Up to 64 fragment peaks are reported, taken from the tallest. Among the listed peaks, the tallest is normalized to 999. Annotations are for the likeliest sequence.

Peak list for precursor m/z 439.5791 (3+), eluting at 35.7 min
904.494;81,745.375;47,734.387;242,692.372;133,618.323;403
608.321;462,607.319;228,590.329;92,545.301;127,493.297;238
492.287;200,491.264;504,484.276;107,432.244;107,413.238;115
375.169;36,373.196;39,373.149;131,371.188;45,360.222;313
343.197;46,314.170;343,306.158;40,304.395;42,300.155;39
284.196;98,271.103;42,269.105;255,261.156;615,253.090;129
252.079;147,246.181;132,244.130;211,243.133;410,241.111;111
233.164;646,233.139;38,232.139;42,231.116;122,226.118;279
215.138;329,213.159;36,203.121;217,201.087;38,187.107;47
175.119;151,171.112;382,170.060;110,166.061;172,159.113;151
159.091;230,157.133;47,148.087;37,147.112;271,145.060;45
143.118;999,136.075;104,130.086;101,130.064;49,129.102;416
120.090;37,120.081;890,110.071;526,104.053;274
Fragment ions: 147.112 = y1 | 261.156 = y2 | 360.222 = y3 | 491.264 = y4 | 590.329 = y5 | 734.387 = y7 | 904.494 = y9 | 171.112 = b2 | 284.196 = b3 | 413.238 = b4 | 484.276 = b5 | 129.102 = y1-H2O | 130.086 = y1-NH3 | 244.130 = y2-NH3 | 343.197 = y3-NH3 | 143.118 = a2 | 300.155 = internal EAV | 314.170 = internal LEA | 375.169 = internal GSVM | 104.053 = imm. M
Peptide candidates:
  AVLEAVGSVMVNK - confident
Chemical formula: C57H101N15O18S
Precursor error: -1.1 ppm
Bond coverage: 10 of 12
Order not fixed by the main ion series: A1-V2, G7-S8

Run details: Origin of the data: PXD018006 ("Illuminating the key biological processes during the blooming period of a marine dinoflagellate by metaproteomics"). Taxon: Prorocentrum donghaiense. The sample: material: cells (field phytoplankton); setting: coastal sea, dinoflagellate bloom area; extract: tryptic peptides, high-pH reversed-phase fraction. Digestion was done with trypsin. Precursors were fragmented using HCD; instrument: Q Exactive HF.